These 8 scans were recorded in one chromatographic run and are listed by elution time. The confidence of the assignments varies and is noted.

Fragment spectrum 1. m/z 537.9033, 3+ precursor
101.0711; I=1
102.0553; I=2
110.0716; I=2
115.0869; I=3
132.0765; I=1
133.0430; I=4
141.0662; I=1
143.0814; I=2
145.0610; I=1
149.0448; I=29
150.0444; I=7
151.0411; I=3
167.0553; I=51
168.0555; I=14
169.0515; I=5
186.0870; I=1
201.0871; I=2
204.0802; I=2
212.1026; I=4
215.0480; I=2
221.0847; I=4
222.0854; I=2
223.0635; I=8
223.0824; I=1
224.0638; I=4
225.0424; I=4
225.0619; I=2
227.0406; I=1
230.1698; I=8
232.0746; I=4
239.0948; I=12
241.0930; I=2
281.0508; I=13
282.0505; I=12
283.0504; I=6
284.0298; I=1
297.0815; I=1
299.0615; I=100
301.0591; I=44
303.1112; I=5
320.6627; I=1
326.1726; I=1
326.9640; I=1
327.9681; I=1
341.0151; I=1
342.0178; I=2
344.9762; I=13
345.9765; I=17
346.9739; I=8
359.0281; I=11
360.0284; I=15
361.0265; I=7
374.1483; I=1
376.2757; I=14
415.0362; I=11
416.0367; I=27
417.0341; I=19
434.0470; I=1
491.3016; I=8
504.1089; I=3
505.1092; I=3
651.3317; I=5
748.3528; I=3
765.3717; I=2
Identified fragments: y1 +K(tmt) = 376.2757 | y2 +D = 491.3016 | y3 +C(cam) = 651.3317 | y3++ = 326.1726 | y4 +N = 765.3717 | b2 +AC(cam) = 232.0746 | b3 +A = 303.1112 | b4 +A = 374.1483 | y4-NH3 = 748.3528 | a2 = 204.0802 | immonium E = 102.0553 | immonium C(cam) = 133.0430 | tag ion = 230.1698
Suggested sequence: AC(cam)AAEESGANC(cam)DK(tmt)
Conf.: good
Elemental formula: C59[13C]4H103N18[15N]O26S2
Backbone bonds with an ion: 7 of 12
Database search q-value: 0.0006
Protein's organism: Canis lupus
Observed mass: 1610.688 Da
Order not shown by the fragments: A1-C2, E5-A9

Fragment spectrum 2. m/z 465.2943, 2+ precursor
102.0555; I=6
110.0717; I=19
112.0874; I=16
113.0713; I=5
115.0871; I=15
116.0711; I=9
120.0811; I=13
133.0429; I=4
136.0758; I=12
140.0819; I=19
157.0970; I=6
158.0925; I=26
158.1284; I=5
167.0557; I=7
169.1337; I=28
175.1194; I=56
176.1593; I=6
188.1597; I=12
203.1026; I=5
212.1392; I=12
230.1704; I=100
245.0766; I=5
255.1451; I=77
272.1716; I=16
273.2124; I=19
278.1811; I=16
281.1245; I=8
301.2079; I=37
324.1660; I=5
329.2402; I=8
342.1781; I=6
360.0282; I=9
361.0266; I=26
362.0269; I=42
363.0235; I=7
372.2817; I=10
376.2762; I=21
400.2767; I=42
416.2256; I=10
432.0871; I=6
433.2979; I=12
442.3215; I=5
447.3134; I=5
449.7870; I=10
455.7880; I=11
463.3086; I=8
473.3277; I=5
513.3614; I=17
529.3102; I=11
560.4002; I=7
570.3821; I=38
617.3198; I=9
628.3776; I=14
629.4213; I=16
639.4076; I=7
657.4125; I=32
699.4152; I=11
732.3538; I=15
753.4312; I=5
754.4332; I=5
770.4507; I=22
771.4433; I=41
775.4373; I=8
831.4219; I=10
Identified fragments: y1 +R = 175.1194 | y2 +P = 272.1716 | y4 +GS = 416.2256 | y5 +L = 529.3102 | y6 +V = 628.3776 | b1 +(tmt)-A = 301.2079 | b2 +V = 400.2767 | b3 +L = 513.3614 | b4 +G = 570.3821 | b5 +S = 657.4125 | y1-NH3 = 158.0925 | y2-NH3 = 255.1451 | y3-NH3 = 342.1781 | b5-H2O = 639.4076 | a1 = 273.2124 | a2 = 372.2817 | a5 = 629.4213 | precursor-H2O++ = 455.7880 | immonium R-NH3 = 112.0874 | tag ion = 230.1704
Suggested sequence: (tmt)-AVLGSPR isolated at M+1
Conf.: firm
Elemental formula: C38[13C]4H74N11[15N]O11
Backbone bonds with an ion: 6 of 6
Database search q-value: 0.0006
Protein's organism: Canis lupus
Observed mass: 928.574 Da (M+1 peak)
Order not shown by the fragments: none

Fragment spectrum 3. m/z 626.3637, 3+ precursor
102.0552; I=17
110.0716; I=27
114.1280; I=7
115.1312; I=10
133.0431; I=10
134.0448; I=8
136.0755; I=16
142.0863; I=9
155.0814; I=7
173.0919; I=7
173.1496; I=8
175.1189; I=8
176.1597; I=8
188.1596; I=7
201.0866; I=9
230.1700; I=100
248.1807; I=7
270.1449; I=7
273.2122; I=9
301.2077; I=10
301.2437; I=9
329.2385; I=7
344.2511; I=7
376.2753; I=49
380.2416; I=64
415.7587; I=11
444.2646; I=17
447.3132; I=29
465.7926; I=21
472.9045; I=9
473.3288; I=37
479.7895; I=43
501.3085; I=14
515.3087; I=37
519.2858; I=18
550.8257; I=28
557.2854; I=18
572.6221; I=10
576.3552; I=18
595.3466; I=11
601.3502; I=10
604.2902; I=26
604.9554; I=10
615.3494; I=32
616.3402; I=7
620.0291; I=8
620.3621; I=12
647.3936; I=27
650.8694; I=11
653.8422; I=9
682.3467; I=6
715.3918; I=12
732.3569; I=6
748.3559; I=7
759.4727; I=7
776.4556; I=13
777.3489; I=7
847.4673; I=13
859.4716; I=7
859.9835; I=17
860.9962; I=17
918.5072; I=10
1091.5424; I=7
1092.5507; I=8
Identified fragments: y1 +K(tmt) = 376.2753 | y2 +A = 447.3132 | y3 +E = 576.3552 | y4 +A = 647.3936 | y6 +AE = 847.4673 | y7 +A = 918.5072 | b3 +(tmt)-K(tmt)GD = 759.4727 | b3++ = 380.2416 | b4++ +A = 415.7587 | b5++ +Q = 479.7895 | b6++ +A = 515.3087 | b7++ +A = 550.8257 | b8++ +E = 615.3494 | b9++ +A = 650.8694 | b10++ +E = 715.3918 | precursor-H2O+++ = 620.0291 | precursor-NH3+++ = 620.3621 | immonium E = 102.0552 | tag ion = 230.1700
Suggested sequence: (tmt)-K(tmt)GDAQAAEAEAK(tmt) isolated at M+1
Conf.: firm
Elemental formula: C72[13C]12H141N18[15N]3O26
Backbone bonds with an ion: 9 of 11
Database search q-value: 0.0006
Observed mass: 1876.069 Da (M+1 peak)
Order not shown by the fragments: K1-D3

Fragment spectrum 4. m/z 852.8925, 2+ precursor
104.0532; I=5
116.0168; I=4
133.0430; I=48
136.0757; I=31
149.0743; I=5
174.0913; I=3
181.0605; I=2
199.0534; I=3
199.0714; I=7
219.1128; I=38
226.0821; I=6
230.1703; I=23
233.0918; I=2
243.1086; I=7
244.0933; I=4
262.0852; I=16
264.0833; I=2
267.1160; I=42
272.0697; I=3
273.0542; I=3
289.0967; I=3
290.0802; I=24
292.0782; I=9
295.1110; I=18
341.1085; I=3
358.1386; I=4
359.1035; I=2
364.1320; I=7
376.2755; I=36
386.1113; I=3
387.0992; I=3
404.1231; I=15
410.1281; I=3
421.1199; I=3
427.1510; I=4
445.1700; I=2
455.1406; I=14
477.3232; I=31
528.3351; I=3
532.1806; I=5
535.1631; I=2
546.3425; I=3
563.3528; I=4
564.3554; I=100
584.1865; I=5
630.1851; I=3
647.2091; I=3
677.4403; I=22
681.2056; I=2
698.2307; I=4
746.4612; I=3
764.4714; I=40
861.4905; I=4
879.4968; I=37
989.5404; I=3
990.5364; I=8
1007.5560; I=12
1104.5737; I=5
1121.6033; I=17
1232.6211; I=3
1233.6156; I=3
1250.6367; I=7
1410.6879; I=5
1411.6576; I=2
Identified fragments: y1 +K(tmt) = 376.2755 | y2 +T = 477.3232 | y3 +S = 564.3554 | y4 +I = 677.4403 | y5 +S = 764.4714 | y6 +D = 879.4968 | y7 +Q = 1007.5560 | y8 +N = 1121.6033 | y9 +E = 1250.6367 | b2 +YM = 295.1110 | b3 +C(cam) = 455.1406 | b4 +E = 584.1865 | b5 +N = 698.2307 | y3-H2O = 546.3425 | y5-H2O = 746.4612 | y6-H2O = 861.4905 | y7-H2O = 989.5404 | y7-NH3 = 990.5364 | y8-NH3 = 1104.5737 | y9-H2O = 1232.6211 | y9-NH3 = 1233.6156 | b5-NH3 = 681.2056 | a2 = 267.1160 | a3 = 427.1510 | int EN-H2O = 226.0821 | int NQ = 243.1086 | int EN = 244.0933 | int C(cam)E-CO = 262.0852 | int MC(cam)-CO = 264.0833 | int C(cam)E-H2O = 272.0697 | int C(cam)E = 290.0802 | int MC(cam) = 292.0782 | int NQD = 358.1386 | int C(cam)EN-H2O = 386.1113 | int C(cam)EN = 404.1231 | int MC(cam)E = 421.1199 | int NQDS = 445.1700 | int C(cam)ENQ = 532.1806 | int MC(cam)EN = 535.1631 | immonium M = 104.0532 | immonium C(cam) = 133.0430 | immonium Y = 136.0757 | tag ion = 230.1703
Suggested sequence: YMC(cam)ENQDSISTK(tmt)
Conf.: firm
Elemental formula: C67[13C]4H114N17[15N]O26S2
Backbone bonds with an ion: 10 of 11
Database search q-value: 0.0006
Protein's organism: Canis lupus
Observed mass: 1703.770 Da
Order not shown by the fragments: Y1-M2

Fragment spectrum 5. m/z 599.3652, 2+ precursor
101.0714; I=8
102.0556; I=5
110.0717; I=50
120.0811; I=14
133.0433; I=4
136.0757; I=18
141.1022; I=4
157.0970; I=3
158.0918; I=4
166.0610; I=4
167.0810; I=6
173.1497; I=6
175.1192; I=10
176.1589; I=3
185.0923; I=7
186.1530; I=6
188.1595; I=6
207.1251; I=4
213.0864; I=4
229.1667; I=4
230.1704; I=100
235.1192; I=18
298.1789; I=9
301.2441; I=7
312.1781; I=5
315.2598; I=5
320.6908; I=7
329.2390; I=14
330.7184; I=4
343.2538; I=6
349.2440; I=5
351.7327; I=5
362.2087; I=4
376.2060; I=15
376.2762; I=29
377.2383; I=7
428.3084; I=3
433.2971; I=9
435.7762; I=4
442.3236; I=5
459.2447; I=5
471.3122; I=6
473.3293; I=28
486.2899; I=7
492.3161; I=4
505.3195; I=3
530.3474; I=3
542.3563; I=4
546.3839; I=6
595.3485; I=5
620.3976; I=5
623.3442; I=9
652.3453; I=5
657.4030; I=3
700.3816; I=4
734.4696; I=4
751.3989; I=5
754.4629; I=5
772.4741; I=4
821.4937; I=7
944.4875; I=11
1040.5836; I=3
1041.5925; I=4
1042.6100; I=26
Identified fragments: y1 +K(tmt) = 376.2762 | y2 +G = 433.2971 | y3 +L = 546.3839 | y5 +ST = 734.4696 | y6 +S = 821.4937 | b1 +(tmt)-F = 377.2383 | b4 +SST = 652.3453 | a1 = 349.2440 | immonium F = 120.0811 | tag ion = 230.1704
Suggested sequence: (tmt)-FSSTLGK(tmt)
Conf.: fair
Observed mass: 1196.716 Da

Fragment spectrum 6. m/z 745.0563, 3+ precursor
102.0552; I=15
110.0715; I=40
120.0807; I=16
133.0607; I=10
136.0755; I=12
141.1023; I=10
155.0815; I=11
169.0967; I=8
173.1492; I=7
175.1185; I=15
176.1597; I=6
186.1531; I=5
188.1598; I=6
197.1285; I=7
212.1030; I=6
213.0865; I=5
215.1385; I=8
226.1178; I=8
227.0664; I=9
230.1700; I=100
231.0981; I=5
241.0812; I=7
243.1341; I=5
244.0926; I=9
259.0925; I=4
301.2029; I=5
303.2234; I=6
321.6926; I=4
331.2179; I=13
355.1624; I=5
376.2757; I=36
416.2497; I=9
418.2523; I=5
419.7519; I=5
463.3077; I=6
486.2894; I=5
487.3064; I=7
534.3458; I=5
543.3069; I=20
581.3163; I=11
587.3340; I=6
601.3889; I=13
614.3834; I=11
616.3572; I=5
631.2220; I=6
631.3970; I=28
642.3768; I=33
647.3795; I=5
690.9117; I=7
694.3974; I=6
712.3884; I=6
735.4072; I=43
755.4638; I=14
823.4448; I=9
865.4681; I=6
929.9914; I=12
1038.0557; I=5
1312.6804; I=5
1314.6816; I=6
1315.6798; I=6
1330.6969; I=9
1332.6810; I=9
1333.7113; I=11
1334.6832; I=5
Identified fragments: y1 +N = 133.0607 | b1 +(tmt)-A = 301.2029 | b3 +GQ = 486.2894 | b4 +G = 543.3069 | b5 +V = 642.3768 | b6 +L = 755.4638 | b12++ = 865.4681 | b13++ +E = 929.9914 | y2-H2O = 244.0926 | a5 = 614.3834 | immonium E = 102.0552 | tag ion = 230.1700
Suggested sequence: (tmt)-AGQGVLTEEEEK(tmt)ELEN
Conf.: firm
Elemental formula: C89[13C]8H159N21[15N]2O36
Backbone bonds with an ion: 8 of 15
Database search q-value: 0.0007
Observed mass: 2232.147 Da
Order not shown by the fragments: G2-Q3, T7-K12, L14-E15

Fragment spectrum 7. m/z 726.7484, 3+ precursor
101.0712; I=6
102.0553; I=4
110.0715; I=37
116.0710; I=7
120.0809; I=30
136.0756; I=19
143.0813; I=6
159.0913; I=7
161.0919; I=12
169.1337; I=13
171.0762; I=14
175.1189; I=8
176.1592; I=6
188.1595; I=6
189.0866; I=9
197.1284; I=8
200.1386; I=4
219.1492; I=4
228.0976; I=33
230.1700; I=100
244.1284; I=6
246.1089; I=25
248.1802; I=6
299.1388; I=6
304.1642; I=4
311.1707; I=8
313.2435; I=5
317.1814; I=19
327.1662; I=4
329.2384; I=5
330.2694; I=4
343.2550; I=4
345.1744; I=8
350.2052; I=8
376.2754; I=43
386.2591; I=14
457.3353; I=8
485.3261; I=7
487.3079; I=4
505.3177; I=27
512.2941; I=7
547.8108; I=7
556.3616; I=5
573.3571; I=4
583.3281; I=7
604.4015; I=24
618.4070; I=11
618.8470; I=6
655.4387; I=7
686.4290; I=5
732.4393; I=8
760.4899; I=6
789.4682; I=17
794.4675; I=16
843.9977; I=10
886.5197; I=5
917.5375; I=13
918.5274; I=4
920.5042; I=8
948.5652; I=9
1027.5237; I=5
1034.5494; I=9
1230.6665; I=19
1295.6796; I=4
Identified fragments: y1 +K(tmt) = 376.2754 | y2 +E = 505.3177 | y3 +L = 618.4070 | y4 +N = 732.4393 | y5 +G = 789.4682 | y6 +M = 920.5042 | y7 +N = 1034.5494 | y9 +PV = 1230.6665 | y10++ +K(tmt) = 794.4675 | y11++ +V = 843.9977 | y12++ +F = 917.5375 | b2 +TS = 189.0866 | b3 +G = 246.1089 | b4 +V = 345.1744 | b7 +FVK(tmt) = 948.5652 | y2-H2O = 487.3079 | b2-H2O = 171.0762 | b3-H2O = 228.0976 | b4-H2O = 327.1662 | a2 = 161.0919 | a4 = 317.1814 | int PV-CO = 169.1337 | int PV = 197.1284 | int SGV = 244.1284 | int GVF = 304.1642 | int PVN = 311.1707 | int VK(tmt) = 457.3353 | int FVK(tmt) = 604.4015 | immonium E = 102.0553 | immonium F = 120.0809 | tag ion = 230.1700
Suggested sequence: TSGVFVK(tmt)PVNMGNLEK(tmt)
Conf.: firm
Elemental formula: C92[13C]8H166N22[15N]2O27S
Backbone bonds with an ion: 13 of 15
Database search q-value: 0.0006
Protein's organism: Canis lupus
Observed mass: 2177.223 Da
Order not shown by the fragments: T1-S2, P8-V9

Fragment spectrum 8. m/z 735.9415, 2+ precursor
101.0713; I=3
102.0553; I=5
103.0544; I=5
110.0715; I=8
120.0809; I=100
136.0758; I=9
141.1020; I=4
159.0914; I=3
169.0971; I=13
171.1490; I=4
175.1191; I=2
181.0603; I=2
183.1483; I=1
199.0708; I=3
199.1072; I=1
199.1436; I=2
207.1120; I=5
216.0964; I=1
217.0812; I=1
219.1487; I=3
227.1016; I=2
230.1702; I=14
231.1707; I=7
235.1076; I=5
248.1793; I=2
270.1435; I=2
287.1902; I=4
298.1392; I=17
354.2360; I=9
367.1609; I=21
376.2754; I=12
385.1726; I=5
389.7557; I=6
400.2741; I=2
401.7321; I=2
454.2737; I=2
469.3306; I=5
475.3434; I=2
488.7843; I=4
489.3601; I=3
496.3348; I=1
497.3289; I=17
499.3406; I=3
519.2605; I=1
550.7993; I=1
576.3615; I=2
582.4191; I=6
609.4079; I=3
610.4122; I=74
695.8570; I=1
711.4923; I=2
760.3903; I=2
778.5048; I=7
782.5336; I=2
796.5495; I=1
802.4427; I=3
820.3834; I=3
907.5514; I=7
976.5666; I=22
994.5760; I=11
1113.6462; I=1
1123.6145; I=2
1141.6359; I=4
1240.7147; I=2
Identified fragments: y2 +VL = 231.1707 | b1 +(tmt)-G = 287.1902 | b3 +PI = 497.3289 | b4 +L = 610.4122 | b6 +PA = 778.5048 | b7 +E = 907.5514 | b8 +S = 994.5760 | b9 +F = 1141.6359 | b10 +V = 1240.7147 | b8-H2O = 976.5666 | a3 = 469.3306 | a4 = 582.4191 | a9 = 1113.6462 | int PA-CO = 141.1020 | int PA = 169.0971 | int VV-CO = 171.1490 | int ES-H2O = 199.0708 | int VV = 199.1436 | int SF-CO = 207.1120 | int ES = 217.0812 | int SF = 235.1076 | int PAE = 298.1392 | int PAES = 385.1726 | immonium E = 102.0553 | immonium F = 120.0809 | tag ion = 230.1702
Suggested sequence: (tmt)-GPILPAESFVVL
Conf.: firm
Elemental formula: C68[13C]4H116N13[15N]O18
Backbone bonds with an ion: 8 of 11
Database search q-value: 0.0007
Protein's organism: Canis lupus
Observed mass: 1469.868 Da
Order not shown by the fragments: P2-I3, P5-A6, V11-L12

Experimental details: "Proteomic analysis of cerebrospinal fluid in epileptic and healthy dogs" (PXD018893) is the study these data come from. Organism: Canis lupus familiaris. Digested with trypsin. For these measurements the instrument was Q Exactive Plus.